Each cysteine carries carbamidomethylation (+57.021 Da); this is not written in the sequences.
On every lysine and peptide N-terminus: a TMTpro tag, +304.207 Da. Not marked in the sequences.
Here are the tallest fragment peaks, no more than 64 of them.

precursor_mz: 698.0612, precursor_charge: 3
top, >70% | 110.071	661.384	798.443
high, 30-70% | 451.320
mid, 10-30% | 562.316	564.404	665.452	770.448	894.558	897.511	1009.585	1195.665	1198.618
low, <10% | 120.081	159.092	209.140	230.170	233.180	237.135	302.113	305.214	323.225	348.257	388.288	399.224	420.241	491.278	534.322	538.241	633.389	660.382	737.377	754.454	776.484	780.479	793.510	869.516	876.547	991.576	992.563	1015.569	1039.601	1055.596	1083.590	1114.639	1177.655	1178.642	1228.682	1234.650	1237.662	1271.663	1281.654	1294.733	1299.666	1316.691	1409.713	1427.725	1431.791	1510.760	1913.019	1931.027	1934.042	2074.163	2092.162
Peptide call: DAAVHVWDTQTLK
Assignment confidence: very strong
Could also be: none found
Mass error: +0.4 ppm; Intensity explained: 89%; Backbone bonds with an ion: 12 of 12; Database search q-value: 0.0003; Order not shown by the fragments: none
Matched peaks:
* 110.071 = H immonium
* 159.092 = W immonium
* 209.140 = int VH-CO
* 237.135 = int VH
* 302.113 = int WD
* 305.214 = intact tag
* 420.241 = b1+
* 451.320 = y1+
* 491.278 = b2+
* 534.322 = a3+
* 538.241 = int HVWD
* 562.316 = b3+
* 564.404 = y2+
* 633.389 = a4+
* 661.384 = b4+
* 665.452 = y3+
* 770.448 = a5+
* 776.484 = y4-NH3+
* 793.510 = y4+
* 798.443 = b5+
* 869.516 = a6+
* 876.547 = y5-H2O+
* 894.558 = y5+
* 897.511 = b6+
* 991.576 = y6-H2O+
* 992.563 = y6-NH3+
* 1009.585 = y6+
* 1055.596 = a7+
* 1083.590 = b7+
* 1177.655 = y7-H2O+
* 1178.642 = y7-NH3+
* 1195.665 = y7+
* 1198.618 = b8+
* 1271.663 = a9+
* 1281.654 = b9-H2O+
* 1294.733 = y8+
* 1299.666 = b9+
* 1409.713 = b10-H2O+
* 1427.725 = b10+
* 1431.791 = y9+
* 1510.760 = b11-H2O+
* 2092.162 = p+

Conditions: Source organism: Rattus norvegicus. Sample conditions: material: hippocampus; time: aged (70 weeks old at start); tmt mix: ethanol gavage and water gavage rats; fraction: 2. Protein cleavage by trypsin. Note that the instrument was Q Exactive HF.